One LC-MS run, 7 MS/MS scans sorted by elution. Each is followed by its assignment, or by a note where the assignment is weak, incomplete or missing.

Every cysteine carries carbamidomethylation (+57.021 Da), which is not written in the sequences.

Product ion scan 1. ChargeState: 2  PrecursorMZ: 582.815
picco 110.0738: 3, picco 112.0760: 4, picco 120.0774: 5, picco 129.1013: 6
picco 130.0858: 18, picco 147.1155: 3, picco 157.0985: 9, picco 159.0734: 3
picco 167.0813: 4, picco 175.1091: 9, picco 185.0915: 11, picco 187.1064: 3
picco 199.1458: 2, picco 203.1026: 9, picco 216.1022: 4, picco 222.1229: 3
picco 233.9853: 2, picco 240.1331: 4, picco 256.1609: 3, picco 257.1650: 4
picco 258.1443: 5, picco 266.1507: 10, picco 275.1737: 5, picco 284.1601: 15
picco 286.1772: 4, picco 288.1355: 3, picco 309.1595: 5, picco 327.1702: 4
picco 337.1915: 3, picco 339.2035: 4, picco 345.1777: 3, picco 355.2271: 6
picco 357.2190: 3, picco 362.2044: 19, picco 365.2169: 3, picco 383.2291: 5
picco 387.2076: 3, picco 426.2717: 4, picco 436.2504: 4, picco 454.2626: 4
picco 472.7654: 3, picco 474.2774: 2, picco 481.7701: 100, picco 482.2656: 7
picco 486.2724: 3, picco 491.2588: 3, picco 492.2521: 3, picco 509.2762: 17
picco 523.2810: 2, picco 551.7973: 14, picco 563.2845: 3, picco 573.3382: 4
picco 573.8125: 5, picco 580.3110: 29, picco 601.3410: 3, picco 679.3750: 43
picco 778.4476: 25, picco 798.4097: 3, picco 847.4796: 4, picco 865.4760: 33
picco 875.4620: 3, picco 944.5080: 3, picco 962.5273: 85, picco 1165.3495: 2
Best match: TTPSVVAFSQK
ID confidence: very strong
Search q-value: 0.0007 | Order taken from the database: none
Ion assignments: 129.1013 (y1-H2O), 130.0858 (y1-NH3), 147.1155 (y1), 175.1091 (a2), 185.0915 (b2-H2O), 187.1064 (internal SV), 199.1458 (internal VV), 203.1026 (b2), 258.1443 (y2-NH3), 266.1507 (internal PSV-H2O), 275.1737 (y2), 284.1601 (internal PSV), 286.1772 (internal SVV), 345.1777 (y3-NH3), 362.2044 (y3), 383.2291 (internal PSVV), 472.7654 (y9-H2O(2+)), 481.7701 (y9(2+)), 491.2588 (y4-H2O), 492.2521 (y4-NH3), 509.2762 (y4), 523.2810 (y10-H2O(2+)), 563.2845 (y5-NH3), 573.8125 (precursor-H2O(2+)), 580.3110 (y5), 679.3750 (y6), 778.4476 (y7), 847.4796 (y8-H2O), 865.4760 (y8), 944.5080 (y9-H2O), 962.5273 (y9)

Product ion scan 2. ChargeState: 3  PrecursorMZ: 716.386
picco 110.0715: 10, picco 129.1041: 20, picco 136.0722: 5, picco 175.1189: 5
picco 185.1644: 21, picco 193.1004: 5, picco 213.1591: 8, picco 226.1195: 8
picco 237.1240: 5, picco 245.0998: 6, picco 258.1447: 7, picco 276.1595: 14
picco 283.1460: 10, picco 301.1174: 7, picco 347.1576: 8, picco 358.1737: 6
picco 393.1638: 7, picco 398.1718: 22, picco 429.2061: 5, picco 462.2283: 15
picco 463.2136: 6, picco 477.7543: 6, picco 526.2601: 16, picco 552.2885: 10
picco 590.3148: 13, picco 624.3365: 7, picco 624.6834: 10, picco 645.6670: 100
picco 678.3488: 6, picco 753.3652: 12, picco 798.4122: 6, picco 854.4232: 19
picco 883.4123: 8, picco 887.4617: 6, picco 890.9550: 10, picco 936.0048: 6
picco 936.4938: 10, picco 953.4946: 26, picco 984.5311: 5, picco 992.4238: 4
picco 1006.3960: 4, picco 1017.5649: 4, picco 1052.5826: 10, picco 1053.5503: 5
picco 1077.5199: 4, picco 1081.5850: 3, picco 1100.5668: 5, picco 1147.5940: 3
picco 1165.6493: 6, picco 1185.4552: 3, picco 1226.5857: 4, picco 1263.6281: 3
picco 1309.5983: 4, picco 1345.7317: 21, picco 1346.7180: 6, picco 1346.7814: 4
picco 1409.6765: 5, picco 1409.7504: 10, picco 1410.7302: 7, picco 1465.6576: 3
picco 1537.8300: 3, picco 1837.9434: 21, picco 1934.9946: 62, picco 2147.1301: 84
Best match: VIPGAGDKPM(+15.99)IVVTYKGEEK
ID confidence: very strong
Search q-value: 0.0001 | Order taken from the database: V1-I2, A5-D7, P9-M10, G17-E18, E19-K20
Ion assignments: 129.1041 (y1-H2O), 185.1644 (a2), 213.1591 (b2), 226.1195 (internal PGA), 258.1447 (y2-H2O), 276.1595 (y2), 462.2283 (y4), 526.2601 (internal PGAGDK), 590.3148 (y5), 645.6670 (y18(3+)), 753.3652 (y6), 854.4232 (y7), 890.9550 (y16(2+)), 936.4938 (b18(2+)), 953.4946 (y8), 1052.5826 (y9), 1165.6493 (y10), 1345.7317 (y12-CH4SO), 1409.7504 (y12), 1537.8300 (y13), 1837.9434 (y17), 1934.9946 (y18), 2147.1301 (precursor)

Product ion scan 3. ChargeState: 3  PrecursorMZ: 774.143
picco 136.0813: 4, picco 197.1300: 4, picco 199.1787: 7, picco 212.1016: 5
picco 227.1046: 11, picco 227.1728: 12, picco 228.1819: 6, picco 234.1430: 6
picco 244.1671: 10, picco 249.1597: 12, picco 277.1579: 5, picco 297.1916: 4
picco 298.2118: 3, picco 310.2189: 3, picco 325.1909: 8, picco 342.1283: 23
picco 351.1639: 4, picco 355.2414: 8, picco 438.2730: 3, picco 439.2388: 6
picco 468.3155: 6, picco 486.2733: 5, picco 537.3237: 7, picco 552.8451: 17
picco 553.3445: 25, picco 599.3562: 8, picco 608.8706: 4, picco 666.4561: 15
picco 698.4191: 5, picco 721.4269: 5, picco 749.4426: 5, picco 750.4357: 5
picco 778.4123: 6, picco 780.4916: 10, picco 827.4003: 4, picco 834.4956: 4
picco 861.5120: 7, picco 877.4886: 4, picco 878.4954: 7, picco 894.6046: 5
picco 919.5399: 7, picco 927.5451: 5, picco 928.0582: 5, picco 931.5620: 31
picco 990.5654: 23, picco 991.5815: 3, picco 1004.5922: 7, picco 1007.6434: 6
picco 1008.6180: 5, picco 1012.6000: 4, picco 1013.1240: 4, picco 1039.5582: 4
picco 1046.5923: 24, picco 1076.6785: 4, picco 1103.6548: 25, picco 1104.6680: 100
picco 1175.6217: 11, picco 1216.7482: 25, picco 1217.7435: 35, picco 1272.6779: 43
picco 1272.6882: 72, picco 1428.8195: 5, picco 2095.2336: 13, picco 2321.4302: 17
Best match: LLAGITIAHGGVIPNINPVLLPK
ID confidence: strong
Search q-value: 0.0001 | Order taken from the database: G4-I5, T6-G11, N15-I16, P18-L21, P22-K23
Ion assignments: 199.1787 (a2), 227.1728 (b2), 244.1671 (y2), 298.2118 (b3), 438.2730 (internal IPNI), 468.3155 (b5), 552.8451 (y10(2+)), 608.8706 (b13(2+)), 666.4561 (y6), 780.4916 (y7), 1004.5922 (b11), 1007.6434 (y9), 1103.6548 (b12), 1104.6680 (y10), 1216.7482 (b13), 1217.7435 (y11)
Probably co-isolated: YLPEDPLFQLVSK (2+), giving 234.1430 (y2), 721.4269 (y6), 931.5620 (y8), 1046.5923 (y9), 1175.6217 (y10), 1272.6779 (y11)

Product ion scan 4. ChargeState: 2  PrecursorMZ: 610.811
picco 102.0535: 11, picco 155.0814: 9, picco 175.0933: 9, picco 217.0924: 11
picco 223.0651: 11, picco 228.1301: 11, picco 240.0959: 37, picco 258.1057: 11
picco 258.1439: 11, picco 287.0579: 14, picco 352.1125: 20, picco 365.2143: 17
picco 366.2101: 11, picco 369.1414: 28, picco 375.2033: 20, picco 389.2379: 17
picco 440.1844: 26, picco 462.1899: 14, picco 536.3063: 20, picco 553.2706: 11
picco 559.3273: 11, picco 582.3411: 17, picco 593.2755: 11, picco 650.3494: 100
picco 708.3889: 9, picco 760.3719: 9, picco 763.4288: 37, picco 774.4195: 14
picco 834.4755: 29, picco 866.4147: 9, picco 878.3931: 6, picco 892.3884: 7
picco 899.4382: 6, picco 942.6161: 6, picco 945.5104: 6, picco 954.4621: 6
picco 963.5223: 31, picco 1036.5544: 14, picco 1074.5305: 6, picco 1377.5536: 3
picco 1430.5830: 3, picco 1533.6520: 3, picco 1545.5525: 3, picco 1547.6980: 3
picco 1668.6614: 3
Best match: EQEAINFLEK
ID confidence: very strong
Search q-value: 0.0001 | Order taken from the database: E1-Q2, L8-E9
Ion assignments: 102.0535 (a1), 240.0959 (b2-H2O), 258.1057 (b2), 258.1439 (y2-H2O), 369.1414 (b3-H2O), 375.2033 (internal INF), 389.2379 (y3), 440.1844 (b4-H2O), 536.3063 (y4), 553.2706 (b5-H2O), 650.3494 (y5), 763.4288 (y6), 834.4755 (y7), 945.5104 (y8-H2O), 963.5223 (y8), 1074.5305 (b9)

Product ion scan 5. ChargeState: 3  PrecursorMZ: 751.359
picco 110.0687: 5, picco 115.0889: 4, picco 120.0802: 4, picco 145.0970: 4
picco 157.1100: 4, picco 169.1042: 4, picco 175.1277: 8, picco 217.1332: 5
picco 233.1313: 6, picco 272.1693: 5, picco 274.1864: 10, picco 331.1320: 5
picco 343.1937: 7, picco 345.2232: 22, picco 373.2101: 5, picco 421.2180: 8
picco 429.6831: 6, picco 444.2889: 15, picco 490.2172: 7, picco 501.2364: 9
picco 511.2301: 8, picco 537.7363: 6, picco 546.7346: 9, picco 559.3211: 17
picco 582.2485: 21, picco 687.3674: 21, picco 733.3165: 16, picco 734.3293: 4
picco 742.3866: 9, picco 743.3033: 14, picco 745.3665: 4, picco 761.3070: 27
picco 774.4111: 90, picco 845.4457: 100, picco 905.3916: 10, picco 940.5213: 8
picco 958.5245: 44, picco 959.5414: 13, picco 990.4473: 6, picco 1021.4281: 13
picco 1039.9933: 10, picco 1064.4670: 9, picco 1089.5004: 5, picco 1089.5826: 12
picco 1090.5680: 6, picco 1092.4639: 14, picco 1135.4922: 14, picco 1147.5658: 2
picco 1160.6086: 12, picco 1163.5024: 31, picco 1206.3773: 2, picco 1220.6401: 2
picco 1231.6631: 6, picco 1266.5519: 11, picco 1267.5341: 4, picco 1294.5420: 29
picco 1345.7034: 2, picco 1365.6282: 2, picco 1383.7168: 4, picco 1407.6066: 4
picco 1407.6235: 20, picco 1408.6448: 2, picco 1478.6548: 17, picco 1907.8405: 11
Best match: ADRDESSPYAAMLASQDVAVR
ID confidence: very strong
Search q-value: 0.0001 | Order taken from the database: A1-S7, V20-R21
Ion assignments: 157.1100 (y1-H2O), 274.1864 (y2), 345.2232 (y3), 429.6831 (b8(2+)), 444.2889 (y4), 537.7363 (b10-H2O(2+)), 546.7346 (b10(2+)), 559.3211 (y5), 582.2485 (b11(2+)), 687.3674 (y6), 733.3165 (a7), 743.3033 (b7-H2O), 745.3665 (precursor-H2O(3+)), 761.3070 (b7), 774.4111 (y7), 845.4457 (y8), 940.5213 (y9-H2O), 958.5245 (y9), 1021.4281 (b9), 1064.4670 (a10), 1089.5826 (y10), 1092.4639 (b10), 1160.6086 (y11), 1163.5024 (b11), 1231.6631 (y12), 1294.5420 (b12), 1407.6235 (b13), 1478.6548 (b14), 1907.8405 (b18)

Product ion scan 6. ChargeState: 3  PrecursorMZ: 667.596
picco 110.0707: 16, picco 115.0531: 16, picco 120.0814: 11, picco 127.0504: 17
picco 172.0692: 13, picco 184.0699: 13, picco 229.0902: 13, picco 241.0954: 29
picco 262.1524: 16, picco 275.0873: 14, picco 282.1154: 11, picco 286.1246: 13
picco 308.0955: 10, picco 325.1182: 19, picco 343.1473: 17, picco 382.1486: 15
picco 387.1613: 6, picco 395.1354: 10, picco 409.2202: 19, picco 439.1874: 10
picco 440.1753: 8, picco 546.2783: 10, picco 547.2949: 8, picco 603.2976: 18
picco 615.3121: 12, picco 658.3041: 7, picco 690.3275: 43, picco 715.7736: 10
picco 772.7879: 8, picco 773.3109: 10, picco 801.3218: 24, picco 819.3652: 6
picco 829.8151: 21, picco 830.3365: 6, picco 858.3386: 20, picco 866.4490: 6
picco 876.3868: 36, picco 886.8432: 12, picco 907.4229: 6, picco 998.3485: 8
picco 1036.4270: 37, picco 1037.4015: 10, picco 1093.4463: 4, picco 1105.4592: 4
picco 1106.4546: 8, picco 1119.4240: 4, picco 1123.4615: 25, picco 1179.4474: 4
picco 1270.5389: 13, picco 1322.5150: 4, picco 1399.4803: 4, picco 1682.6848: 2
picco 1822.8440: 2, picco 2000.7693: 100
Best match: GGGGGGGGGGCFSCGESGHFSR
ID confidence: very strong
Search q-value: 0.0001 | Order taken from the database: S21-R22
Ion assignments: 110.0707 (imm. H), 120.0814 (imm. F), 172.0692 (b3), 229.0902 (b4), 262.1524 (y2), 382.1486 (b7-H2O), 395.1354 (internal CFS), 409.2202 (y3), 546.2783 (y4), 603.2976 (y5), 690.3275 (y6), 715.7736 (y12(2+)), 801.3218 (y15(2+)), 819.3652 (y7), 829.8151 (y16(2+)), 858.3386 (y17(2+)), 876.3868 (y8), 886.8432 (y18(2+)), 1036.4270 (y9), 1105.4592 (y10-H2O), 1123.4615 (y10), 1270.5389 (y11), 2000.7693 (precursor)

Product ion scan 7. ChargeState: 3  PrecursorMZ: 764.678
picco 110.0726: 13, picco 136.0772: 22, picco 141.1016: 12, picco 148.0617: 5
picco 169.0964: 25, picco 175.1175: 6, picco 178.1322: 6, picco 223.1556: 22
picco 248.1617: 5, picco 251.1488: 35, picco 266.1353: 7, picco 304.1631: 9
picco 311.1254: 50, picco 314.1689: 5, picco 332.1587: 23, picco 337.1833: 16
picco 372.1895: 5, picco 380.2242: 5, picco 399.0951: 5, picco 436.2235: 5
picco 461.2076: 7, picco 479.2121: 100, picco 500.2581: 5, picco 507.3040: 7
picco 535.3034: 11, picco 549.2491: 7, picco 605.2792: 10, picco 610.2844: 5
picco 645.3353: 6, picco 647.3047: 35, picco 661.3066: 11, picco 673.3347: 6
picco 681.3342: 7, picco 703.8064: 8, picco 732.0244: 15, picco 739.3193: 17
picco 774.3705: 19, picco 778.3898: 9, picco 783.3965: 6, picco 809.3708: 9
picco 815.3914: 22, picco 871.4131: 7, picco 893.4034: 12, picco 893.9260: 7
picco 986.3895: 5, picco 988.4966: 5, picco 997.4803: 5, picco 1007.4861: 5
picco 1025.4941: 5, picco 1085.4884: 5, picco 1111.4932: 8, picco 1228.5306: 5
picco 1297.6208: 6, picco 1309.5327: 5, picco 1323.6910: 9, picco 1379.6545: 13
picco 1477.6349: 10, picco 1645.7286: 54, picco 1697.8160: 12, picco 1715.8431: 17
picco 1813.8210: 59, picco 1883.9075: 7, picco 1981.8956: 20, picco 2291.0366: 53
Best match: HLGGAVS(+79.97)SSQHHGAAPAPAPAYE
ID confidence: weak
Alternative assignments: HLGGAVSSS(+79.97)QHHGAAPAPAPAYE - very weak; HLGGAVSS(+79.97)SQHHGAAPAPAPAYE - very weak
These differ only in where the modification sits.
Ion assignments, assuming the first: 110.0726 (imm. H), 136.0772 (imm. Y), 141.1016 (internal AP-CO), 148.0617 (y1), 169.0964 (internal AP), 223.1556 (a2), 251.1488 (b2), 311.1254 (y2), 332.1587 (internal PAY), 436.2235 (b5), 461.2076 (y4-H2O), 479.2121 (y4), 507.3040 (a6), 535.3034 (b6), 647.3047 (y6), 703.8064 (b14(2+)), 732.0244 (precursor-H3PO4(3+)), 739.3193 (b15(2+)), 774.3705 (b17-H3PO4(2+)), 778.3898 (b9-H3PO4), 815.3914 (y8), 986.3895 (b10-H2O), 1379.6545 (b15-H3PO4), 1477.6349 (b15), 1645.7286 (b17), 1715.8431 (b19-H3PO4), 1813.8210 (b19), 1883.9075 (b21-H3PO4), 1981.8956 (b21)

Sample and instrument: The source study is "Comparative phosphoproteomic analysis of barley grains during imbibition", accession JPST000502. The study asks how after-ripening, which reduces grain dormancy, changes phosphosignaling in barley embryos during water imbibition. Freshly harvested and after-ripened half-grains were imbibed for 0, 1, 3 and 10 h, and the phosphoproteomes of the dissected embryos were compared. Embryos from imbibed half-grains were extracted in 8 M urea, digested with Lys-C and trypsin, and SDB-XC desalted. Phosphopeptides were enriched by HAMMOC titania tips and analysed by LC-MS/MS on a TripleTOF 5600. Sample conditions: organism: Hordeum vulgare; strain: Golden Promise; material: embryo; extract: phosphopeptide enrichment (HAMMOC, titania). The protein sample was treated with trypsin for digestion. The mass spectrometer was TripleTOF 5600.